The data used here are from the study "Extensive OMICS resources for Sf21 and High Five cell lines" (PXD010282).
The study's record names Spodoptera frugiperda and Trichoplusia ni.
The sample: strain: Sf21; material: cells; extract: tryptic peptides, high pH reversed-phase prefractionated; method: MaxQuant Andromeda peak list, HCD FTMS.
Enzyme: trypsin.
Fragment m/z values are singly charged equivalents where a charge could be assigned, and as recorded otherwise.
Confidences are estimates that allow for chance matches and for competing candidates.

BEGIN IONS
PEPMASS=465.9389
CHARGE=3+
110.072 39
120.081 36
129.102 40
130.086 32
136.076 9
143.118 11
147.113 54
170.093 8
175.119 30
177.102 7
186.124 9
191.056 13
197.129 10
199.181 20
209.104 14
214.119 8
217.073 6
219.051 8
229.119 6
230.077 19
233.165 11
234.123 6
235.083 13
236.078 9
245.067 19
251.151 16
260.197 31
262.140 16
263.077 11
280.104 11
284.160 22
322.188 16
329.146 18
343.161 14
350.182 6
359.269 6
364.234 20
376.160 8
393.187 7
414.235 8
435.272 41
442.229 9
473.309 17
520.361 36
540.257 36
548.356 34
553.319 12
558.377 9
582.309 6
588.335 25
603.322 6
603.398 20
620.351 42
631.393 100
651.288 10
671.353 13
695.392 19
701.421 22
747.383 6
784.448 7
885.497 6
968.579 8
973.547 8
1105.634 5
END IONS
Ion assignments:
* 147.113 = y1+
* 260.197 = y2+
* 359.269 = y3+
* 473.309 = y4+
* 588.335 = y5+
* 701.421 = y6+
* 364.234 = b3+
* 435.272 = b4+
* 548.356 = b5+
* 695.392 = b6+
* 129.102 = y1-H2O+
* 130.086 = y1-NH3+
* 968.579 = y9-CH4SO+
* 1105.634 = y10-CH4SO+
* 631.393 = b6-CH4SO+
* 973.547 = b9-CH4SO+
* 199.181 = a2+
* 520.361 = a5+
* 322.188 = LHA internal
* 329.146 = DNV internal
* 343.161 = LDN internal
* 442.229 = LDNV internal
* 110.072 = Imm-H
First choice: LLHALM[Oxidation]LDNVLK, high, 98%
Calculated monoisotopic mass: 1394.7956 Da
Precursor mass error: -0.5 ppm
Explained intensity: 54%
Bond coverage: 9 of 11
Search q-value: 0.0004
Stretches of unproven order: L1-H3